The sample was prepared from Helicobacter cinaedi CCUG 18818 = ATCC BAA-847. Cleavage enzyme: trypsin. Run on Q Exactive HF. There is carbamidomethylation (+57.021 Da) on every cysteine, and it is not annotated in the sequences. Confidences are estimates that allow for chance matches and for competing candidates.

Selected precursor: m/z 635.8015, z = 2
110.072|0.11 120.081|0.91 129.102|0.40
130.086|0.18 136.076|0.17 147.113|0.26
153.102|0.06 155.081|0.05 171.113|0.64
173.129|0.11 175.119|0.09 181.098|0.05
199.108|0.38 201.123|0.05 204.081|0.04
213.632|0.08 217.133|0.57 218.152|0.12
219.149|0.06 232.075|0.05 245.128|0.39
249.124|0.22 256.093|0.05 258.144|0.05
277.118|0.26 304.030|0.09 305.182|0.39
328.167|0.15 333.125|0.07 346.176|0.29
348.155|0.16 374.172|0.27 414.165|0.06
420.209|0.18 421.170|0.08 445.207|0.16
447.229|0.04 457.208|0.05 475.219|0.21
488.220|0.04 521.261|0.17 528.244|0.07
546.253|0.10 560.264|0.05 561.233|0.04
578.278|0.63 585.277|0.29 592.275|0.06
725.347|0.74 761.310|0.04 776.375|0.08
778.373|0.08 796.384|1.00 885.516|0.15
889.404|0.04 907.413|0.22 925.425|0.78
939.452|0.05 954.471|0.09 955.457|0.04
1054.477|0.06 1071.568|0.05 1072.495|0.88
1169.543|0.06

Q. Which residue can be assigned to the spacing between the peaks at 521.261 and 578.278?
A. For a gap of 57.017, the match is glycine (G), with residue mass 57.021.

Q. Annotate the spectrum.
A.
m/z 147.113: y1 +K
m/z 218.152: y2 +A
m/z 305.182: y3 +S
m/z 420.209: y4 +D
m/z 521.261: y5 +T
m/z 578.278: y6 +G
m/z 725.347: y7 +F
m/z 796.384: y8 +A
m/z 925.425: y9 +E
m/z 1072.495: y10 +F
m/z 1169.543: y11 +P
m/z 585.277: y11++
m/z 199.108: b2 +TP
m/z 346.176: b3 +F
m/z 475.219: b4 +E
m/z 546.253: b5 +A
m/z 129.102: y1-H2O
m/z 130.086: y1-NH3
m/z 201.123: y2-NH3
m/z 560.264: y6-H2O
m/z 778.373: y8-H2O
m/z 907.413: y9-H2O
m/z 1054.477: y10-H2O
m/z 181.098: b2-H2O
m/z 328.167: b3-H2O
m/z 457.208: b4-H2O
m/z 528.244: b5-H2O
m/z 171.113: a2
m/z 217.133: int(PF-CO)
m/z 245.128: int(PF)
m/z 249.124: int(FE-CO)
m/z 277.118: int(FE)
m/z 348.155: int(FEA)
m/z 374.172: int(PFE)
m/z 421.170: int(FGTD)
m/z 445.207: int(PFEA)
m/z 592.275: int(PFEAF)
m/z 120.081: Imm-F

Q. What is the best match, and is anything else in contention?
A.
* TPFEAFGTDSAK (prob. 99%)

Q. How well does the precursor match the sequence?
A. Theoretical m/z = 635.8011, thus error = +0.6 ppm.

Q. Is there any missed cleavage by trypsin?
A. The peptide contains none.

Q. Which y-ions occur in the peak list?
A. y1, y2, y3, y4, y5, y6, y7, y8, y9, y10 and y11.

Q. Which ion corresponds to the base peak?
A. The signal at m/z 796.384 corresponds to y8, namely the last 8 residues (AFGTDSAK), charge 1+.